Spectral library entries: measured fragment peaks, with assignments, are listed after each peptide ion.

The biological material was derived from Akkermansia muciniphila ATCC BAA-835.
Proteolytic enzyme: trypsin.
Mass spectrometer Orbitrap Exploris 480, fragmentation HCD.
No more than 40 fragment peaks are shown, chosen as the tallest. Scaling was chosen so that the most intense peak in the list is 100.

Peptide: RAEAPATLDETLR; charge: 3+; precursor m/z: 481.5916
(102.055 3) [imm(E)] (110.071 10) (129.102 4) (166.061 15) (173.128 8) (175.119 11) [y_1+] (201.123 6) (223.155 16) (234.124 15) (251.150 58)
(362.183 3) (364.234 26) (380.194 4) (382.725 5) (425.251 44) (428.224 11) [b_4+] (430.744 4) (463.303 5) (464.272 8) (466.270 6)
(483.257 6) (487.299 3) (500.283 38) [y_4-H2O+] (515.804 4) (518.295 6) [y_4+] (551.322 6) (596.315 8) [b_6+] (599.351 39) (608.836 9) (633.321 17) [y_5+]
(673.360 5) (679.354 5) [b_7-H2O+] (697.363 6) [b_7+] (712.435 100) (733.410 5) (746.405 5) [y_6+] (760.402 4) (761.408 9) (763.427 4) (847.455 4) [y_7+]
Reliability: 0.99